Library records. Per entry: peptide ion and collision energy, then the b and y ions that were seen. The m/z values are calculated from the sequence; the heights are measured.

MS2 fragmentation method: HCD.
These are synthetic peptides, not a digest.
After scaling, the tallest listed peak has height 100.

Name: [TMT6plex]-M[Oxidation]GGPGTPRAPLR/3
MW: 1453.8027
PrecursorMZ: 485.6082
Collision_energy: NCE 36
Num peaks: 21
175.119 96 y1+
193.132 1 y3++
288.203 1 y2+
355.227 25 y6++
377.206 4 b1+
385.256 16 y3+
405.751 1 y7++
434.227 3 b2+
456.293 29 y4+
482.788 12 y9++
491.249 22 b3+
500.266 4 b8++
511.299 18 y10++
535.784 7 b9++
539.809 100 y11++
640.853 8 b11++
645.323 11 b5+
709.447 3 y6+
746.370 5 b6+
964.569 1 y9+
1078.612 1 y11+

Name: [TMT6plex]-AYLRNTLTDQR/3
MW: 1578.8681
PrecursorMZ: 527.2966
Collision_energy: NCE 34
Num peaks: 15
175.119 6 y1+
301.207 2 b1+
303.178 97 y2+
367.232 5 b4++
424.253 2 b5++
464.271 3 b2+
474.777 2 b6++
519.252 4 y4+
531.319 3 b7++
577.355 2 b3+
581.843 3 b8++
632.336 2 y5+
639.356 100 b9++
703.385 3 b10++
847.427 1 y7+

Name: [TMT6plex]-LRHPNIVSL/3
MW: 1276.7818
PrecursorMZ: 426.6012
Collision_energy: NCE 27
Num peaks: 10
110.071 2 Imm-H
132.102 28 y1+
219.134 39 y2+
318.711 3 b3++
424.259 48 b5++
480.801 100 b6++
499.355 1 b2+
530.335 97 b7++
573.851 69 b8++
636.414 2 b3+

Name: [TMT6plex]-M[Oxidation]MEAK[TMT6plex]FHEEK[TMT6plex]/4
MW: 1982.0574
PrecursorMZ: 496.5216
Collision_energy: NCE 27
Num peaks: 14
376.276 47 y1+
386.214 47 y4++
449.599 41 y7+++
450.575 65 b7+++
459.748 12 y5++
493.589 82 b8+++
505.318 100 y2+
533.295 47 b5++
536.604 18 b9+++
606.830 71 b6++
634.361 88 y3+
637.289 12 b3+
675.359 35 b7++
771.420 12 y4+

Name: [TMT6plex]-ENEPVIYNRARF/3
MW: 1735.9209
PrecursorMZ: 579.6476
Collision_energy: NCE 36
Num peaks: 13
359.213 10 b1+
393.224 8 y3+
413.720 3 y6++
470.262 3 y7++
473.256 23 b2+
568.322 56 y9++
602.298 100 b3+
672.859 5 b9++
689.865 8 y11++
699.351 5 b4+
708.378 5 b10++
798.419 28 b5+
911.504 5 b6+

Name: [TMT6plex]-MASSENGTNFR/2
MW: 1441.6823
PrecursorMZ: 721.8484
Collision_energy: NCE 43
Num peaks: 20
175.119 100 y1+
322.187 29 y2+
361.211 95 b1+
419.196 32 y7++
432.248 61 b2+
436.230 12 y3+
519.280 50 b3+
537.278 8 y4+
594.299 17 y5+
606.312 41 b4+
708.342 47 y6+
735.354 47 b5+
837.385 6 y7+
849.397 23 b6+
906.419 24 b7+
924.417 10 y8+
1007.467 7 b8+
1011.449 17 y9+
1082.486 27 y10+
1121.509 8 b9+

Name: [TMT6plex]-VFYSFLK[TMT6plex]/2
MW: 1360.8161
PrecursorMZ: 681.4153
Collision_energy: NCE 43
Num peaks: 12
329.239 80 b1+
376.276 100 y1+
476.307 51 b2+
489.360 32 y2+
636.428 21 y3+
639.370 23 b3+
723.460 36 y4+
726.402 27 b4+
873.471 16 b5+
886.524 22 y5+
986.555 8 b6+
1033.592 29 y6+